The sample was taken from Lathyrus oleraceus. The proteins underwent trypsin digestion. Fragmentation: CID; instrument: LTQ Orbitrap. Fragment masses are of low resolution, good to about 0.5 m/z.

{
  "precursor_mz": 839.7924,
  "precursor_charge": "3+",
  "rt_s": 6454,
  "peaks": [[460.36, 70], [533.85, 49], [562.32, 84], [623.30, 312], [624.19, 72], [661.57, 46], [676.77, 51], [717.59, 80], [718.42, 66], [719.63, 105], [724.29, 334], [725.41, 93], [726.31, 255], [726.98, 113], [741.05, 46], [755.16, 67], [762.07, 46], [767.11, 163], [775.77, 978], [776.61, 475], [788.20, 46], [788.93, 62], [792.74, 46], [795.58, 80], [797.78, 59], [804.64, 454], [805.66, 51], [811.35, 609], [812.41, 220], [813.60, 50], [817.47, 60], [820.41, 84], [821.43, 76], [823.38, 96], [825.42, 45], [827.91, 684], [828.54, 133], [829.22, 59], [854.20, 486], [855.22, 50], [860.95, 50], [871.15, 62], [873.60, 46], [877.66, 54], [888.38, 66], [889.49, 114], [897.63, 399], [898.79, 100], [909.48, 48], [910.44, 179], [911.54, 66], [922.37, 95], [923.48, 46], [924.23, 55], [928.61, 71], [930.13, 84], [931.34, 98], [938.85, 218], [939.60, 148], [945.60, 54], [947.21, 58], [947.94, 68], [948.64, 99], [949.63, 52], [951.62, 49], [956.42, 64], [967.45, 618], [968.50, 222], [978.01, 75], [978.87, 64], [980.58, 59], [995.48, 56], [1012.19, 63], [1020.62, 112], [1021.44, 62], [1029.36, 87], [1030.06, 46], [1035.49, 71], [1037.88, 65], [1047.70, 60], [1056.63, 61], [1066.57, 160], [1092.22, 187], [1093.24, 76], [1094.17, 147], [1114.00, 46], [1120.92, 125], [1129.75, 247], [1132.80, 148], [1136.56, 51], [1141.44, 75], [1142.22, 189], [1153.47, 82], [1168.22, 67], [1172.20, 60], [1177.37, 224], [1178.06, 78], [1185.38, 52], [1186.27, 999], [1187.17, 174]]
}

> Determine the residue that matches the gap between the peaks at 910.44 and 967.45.
Observed 57.01, residue mass 57.02, matched to glycine (G).

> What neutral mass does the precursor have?
Computed: 2516.355 Da. Method: (m/z − 1.00728) × 3.

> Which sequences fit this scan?
LVTEYGTALDKFLVGVSTYEAIK (99%)

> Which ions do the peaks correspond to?
623.30  y5
624.19  y5 iso1
724.29  y6
725.41  y6 iso1
726.31  b13(2+)
767.11  b14-H2O(2+)
775.77  b14(2+)
795.58  b15-H2O(2+)
804.64  b15(2+)
811.35  y7
812.41  y7 iso1
854.20  b16(2+)
897.63  b17(2+)
910.44  y8
911.54  y8 iso1
967.45  y9
968.50  y9 iso1
1020.62  b19-H2O(2+)
1066.57  y10
1094.17  b20(2+)
1129.75  b21(2+)
1186.27  b22(2+)

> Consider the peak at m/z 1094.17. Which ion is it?
The peak at m/z 1094.17 comes from b20(2+), that is, the first 20 residues (LVTEYGTALDKFLVGVSTYE), charge 2+.

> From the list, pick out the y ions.
y5, y6, y7, y8, y9 and y10.

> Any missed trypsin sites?
1, after K11.